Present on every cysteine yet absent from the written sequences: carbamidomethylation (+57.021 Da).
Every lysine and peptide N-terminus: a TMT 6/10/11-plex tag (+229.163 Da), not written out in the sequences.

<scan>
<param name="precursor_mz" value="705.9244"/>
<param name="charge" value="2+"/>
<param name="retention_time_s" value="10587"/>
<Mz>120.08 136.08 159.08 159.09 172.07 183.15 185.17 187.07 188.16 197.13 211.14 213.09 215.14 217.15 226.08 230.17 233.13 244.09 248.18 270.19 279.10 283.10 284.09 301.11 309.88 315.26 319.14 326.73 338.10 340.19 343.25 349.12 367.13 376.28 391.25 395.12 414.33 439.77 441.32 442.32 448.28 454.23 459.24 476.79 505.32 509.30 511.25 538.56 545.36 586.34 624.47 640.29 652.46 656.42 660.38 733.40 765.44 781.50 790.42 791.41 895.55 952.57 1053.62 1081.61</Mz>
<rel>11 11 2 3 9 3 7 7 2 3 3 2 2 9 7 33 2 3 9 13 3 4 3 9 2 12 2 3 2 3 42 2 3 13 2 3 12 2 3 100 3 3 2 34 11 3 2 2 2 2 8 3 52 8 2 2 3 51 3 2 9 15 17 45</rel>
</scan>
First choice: IVPLENGEIVV (99%)
PTMs: only the fixed ones | Formula: C62[13C]4H112N13[15N]O19 | Calculated monoisotopic mass: 1409.8333 Da | Backbone bonds with an ion: 8 of 10 | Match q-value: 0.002 | Protein's organism: Homo sapiens | Termini: one end was not made by the enzyme | Residues whose order the peaks leave open: P3-L4
Fragment assignments: 217.15 y2; 343.25 b1; 442.32 b2; 652.46 b4; 781.50 b5; 895.55 b6; 952.57 b7; 1081.61 b8; 315.26 a1; 414.33 a2; 624.47 a4; 1053.62 a8; 159.08 int(GE-CO); 172.07 int(NG); 183.15 int(PL-CO); 187.07 int(GE); 197.13 int(VP); 211.14 int(PL); 226.08 int(EN-H2O); 244.09 int(EN); 283.10 int(ENG-H2O); 301.11 int(ENG); 340.19 int(PLE); 454.23 int(PLEN); 511.25 int(PLENG); 640.29 int(PLENGE); 230.17 whole tag

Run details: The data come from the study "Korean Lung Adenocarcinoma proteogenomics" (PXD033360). Sampled organism(s): Homo sapiens. The sample: material: lung tissue; clinical group: never-smoker lung adenocarcinoma without EGFR or ALK alteration; extract: tryptic peptides, high-pH reversed-phase fraction, global proteome; fraction: 15. Digestion was done with trypsin. Instrument: Q Exactive; fragmentation: HCD.